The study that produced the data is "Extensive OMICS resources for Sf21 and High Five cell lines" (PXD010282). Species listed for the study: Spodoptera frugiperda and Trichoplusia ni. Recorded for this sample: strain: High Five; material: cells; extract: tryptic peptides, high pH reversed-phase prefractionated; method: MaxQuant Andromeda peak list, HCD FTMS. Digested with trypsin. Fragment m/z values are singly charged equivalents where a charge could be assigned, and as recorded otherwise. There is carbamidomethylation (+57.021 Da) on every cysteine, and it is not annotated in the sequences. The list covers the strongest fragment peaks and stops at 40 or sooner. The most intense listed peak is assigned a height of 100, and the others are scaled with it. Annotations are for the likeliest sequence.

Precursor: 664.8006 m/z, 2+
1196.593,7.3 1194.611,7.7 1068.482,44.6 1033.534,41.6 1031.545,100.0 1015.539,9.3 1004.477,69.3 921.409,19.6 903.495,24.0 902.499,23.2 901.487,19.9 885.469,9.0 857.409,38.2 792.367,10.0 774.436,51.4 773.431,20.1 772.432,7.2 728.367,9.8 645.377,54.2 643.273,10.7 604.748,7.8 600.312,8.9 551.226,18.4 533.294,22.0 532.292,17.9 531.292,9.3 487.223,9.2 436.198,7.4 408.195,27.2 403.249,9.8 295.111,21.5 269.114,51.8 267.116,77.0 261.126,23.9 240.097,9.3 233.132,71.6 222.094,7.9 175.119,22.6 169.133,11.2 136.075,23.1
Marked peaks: 175.119 y1, 436.198 y3, 551.226 y4, 792.367 y6, 921.409 y7, 1068.482 y8, 261.126 b2, 408.195 b3, 487.223 y4-CH4SO, 600.312 y5-CH4SO, 728.367 y6-CH4SO, 857.409 y7-CH4SO, 1004.477 y8-CH4SO, 233.132 a2
Peptide call: M(ox)LFEQIDNM(ox)R (0.99)
Formula: C55H89N15O19S2 | Mass error: -2.6 ppm | Cleavages seen: 6 of 9 | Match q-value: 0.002 | Protein: Nucleoprotein TPR (LOC113495827, A0A7E5VQQ7) | Measured neutral mass: 1327.587 Da